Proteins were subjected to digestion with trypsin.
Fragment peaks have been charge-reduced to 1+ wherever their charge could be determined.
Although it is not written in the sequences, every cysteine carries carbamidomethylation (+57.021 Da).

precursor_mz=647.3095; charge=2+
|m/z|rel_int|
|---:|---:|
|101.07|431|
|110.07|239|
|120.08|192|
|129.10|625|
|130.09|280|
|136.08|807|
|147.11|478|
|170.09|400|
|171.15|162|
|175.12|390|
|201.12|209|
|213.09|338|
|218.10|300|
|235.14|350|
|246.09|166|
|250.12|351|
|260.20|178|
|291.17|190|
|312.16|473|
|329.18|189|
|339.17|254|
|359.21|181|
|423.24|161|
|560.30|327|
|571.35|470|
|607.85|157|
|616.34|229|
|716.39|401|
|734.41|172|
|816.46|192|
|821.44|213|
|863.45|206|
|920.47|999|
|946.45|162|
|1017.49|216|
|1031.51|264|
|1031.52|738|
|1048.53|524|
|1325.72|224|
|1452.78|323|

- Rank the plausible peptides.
  1. NMQGFGVHTFR [secure]

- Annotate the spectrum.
  175.12 -> y1; 423.24 -> y3; 560.30 -> y4; 716.39 -> y6; 863.45 -> y7; 920.47 -> y8; 1048.53 -> y9; 246.09 -> b2; 1031.51 -> y9-NH3; 218.10 -> a2; 101.07 -> Q immonium; 110.07 -> H immonium; 120.08 -> F immonium

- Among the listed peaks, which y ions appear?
  y1, y3, y4, y6, y7, y8 and y9.